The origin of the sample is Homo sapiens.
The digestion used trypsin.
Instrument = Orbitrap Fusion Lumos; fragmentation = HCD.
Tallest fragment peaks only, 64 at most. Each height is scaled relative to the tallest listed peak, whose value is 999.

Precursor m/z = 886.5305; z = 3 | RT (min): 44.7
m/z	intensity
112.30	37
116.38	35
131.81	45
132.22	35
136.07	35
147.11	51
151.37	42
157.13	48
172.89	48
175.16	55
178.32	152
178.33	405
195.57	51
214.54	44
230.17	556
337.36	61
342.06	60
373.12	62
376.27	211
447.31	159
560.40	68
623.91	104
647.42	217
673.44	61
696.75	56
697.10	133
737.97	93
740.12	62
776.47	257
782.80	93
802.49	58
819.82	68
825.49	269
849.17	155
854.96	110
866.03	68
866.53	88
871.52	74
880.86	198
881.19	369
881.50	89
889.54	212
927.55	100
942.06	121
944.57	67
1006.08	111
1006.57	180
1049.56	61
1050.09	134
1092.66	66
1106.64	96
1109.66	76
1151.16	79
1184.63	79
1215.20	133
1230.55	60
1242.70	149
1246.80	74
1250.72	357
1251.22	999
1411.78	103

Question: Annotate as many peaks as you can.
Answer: 376.27 -> y1; 447.31 -> y2; 560.40 -> y3; 647.42 -> y4; 776.47 -> y5; 889.54 -> y6; 1246.80 -> y7; 623.91 -> y7++; 673.44 -> y8++; 866.03 -> y11++; 927.55 -> b6; 1184.63 -> b8; 1411.78 -> b10; 1006.08 -> b13++; 157.13 -> a2; 880.86 -> prec-NH3+++; 230.17 -> cleaved tag; 866.53 -> y11++ iso1; 881.19 -> prec-NH3+++ iso1; 1006.57 -> b13++ iso1

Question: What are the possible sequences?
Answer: LAQQEK(+229.16)QEQVK(+229.16)IESLAK(+229.16) (firm, 99%)

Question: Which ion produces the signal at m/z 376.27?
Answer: The peak at m/z 376.27 comes from y1, that is, the last residue (K), charge 1+.

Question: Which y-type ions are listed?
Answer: y1, y2, y3, y4, y5, y6, y7, y8 and y11.

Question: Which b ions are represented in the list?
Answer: b6, b8, b10 and b13.

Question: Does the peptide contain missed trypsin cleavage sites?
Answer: It contains 2, located after K6 and K11.